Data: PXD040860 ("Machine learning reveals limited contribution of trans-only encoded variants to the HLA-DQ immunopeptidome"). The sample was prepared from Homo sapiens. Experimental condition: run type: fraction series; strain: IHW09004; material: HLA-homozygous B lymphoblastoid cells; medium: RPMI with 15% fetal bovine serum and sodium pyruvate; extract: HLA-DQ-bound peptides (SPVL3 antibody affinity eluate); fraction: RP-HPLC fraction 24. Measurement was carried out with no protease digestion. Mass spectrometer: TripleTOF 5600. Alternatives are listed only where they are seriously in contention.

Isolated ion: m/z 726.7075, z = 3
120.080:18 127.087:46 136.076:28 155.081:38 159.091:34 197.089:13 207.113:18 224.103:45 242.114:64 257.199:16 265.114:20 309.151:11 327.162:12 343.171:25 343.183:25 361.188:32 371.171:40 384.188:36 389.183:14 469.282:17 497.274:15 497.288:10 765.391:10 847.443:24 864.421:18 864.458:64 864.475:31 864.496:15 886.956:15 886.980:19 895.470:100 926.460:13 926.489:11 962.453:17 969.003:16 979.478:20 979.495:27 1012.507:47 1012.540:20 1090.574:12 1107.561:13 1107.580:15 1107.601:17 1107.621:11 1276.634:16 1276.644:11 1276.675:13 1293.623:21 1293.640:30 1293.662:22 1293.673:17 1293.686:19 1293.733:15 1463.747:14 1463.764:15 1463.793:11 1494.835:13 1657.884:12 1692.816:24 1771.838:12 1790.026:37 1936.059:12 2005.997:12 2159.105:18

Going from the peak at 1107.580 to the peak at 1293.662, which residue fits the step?
That is a gap of 186.082, so it matches tryptophan (W) (residue mass 186.079).

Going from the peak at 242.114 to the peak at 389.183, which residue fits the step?
The spacing comes out at 147.069. That corresponds to phenylalanine (F), residue mass 147.068.

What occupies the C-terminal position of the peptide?
Asparagine [N].

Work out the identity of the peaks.
765.391	y6
864.458	y7
979.478	y8
1107.580	y9
1293.662	y10
1463.764	y12
895.470	y15 2+
969.003	y16 2+
1012.507	y17 2+
155.081	b2
242.114	b3
389.183	b4
847.443	y7-NH3
962.453	y8-NH3
1276.634	y10-NH3
886.956	y15-NH3 2+
2005.997	y17-H2O
224.103	b3-H2O
371.171	b4-H2O
127.087	a2
361.188	a4
309.151	internal PTQ-H2O
327.162	internal PTQ
384.188	internal PTQG
497.274	internal PTQGI
120.080	F immonium
136.076	Y immonium
159.091	W immonium

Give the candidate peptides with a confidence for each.
- GPSFPTQGIWKDVRIEAYN 99%

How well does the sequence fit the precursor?
Theoretical m/z = 726.7041, thus error = +4.6 ppm.

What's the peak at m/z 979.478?
The peak at m/z 979.478 belongs to y8, i.e. the last 8 residues (DVRIEAYN), charge 1+.

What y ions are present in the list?
y6, y7, y8, y9, y10, y12, y15, y16 and y17.

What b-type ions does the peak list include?
b2, b3 and b4.